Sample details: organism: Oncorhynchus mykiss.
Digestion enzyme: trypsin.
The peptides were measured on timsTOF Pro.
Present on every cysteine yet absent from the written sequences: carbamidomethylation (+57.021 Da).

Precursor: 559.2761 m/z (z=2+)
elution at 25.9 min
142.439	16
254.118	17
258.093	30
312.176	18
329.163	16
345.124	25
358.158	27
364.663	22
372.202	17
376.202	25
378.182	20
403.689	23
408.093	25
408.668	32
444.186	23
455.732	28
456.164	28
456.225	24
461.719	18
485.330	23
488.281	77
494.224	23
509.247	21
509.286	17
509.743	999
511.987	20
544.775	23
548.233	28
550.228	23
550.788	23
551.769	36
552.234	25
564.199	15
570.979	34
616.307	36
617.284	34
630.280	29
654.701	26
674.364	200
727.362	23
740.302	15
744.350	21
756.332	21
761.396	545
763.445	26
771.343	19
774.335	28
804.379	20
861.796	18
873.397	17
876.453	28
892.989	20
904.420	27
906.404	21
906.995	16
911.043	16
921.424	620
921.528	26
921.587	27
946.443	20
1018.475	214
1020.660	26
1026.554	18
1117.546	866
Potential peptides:
* VPCSWLEAR 99%
Mods: only the fixed ones
Share of listed intensity explained: 76%
Bonds covered: 5 of 8
Protein match: Mannose receptor, C type 1b (A0A8C7R9U8)
Position in protein: 860-868
Residues the ladder does not order: L6-R9
Peaks accounted for: 258.093: int. PC, 329.163: a3, 345.124: int. PCS, 372.202: y6-18^2+, 444.186: b4, 488.281: y4, 509.743: y8^2+, 630.280: b5, 674.364: y5, 761.396: y6, 921.424: y7, 1018.475: y8, 1117.546: precursor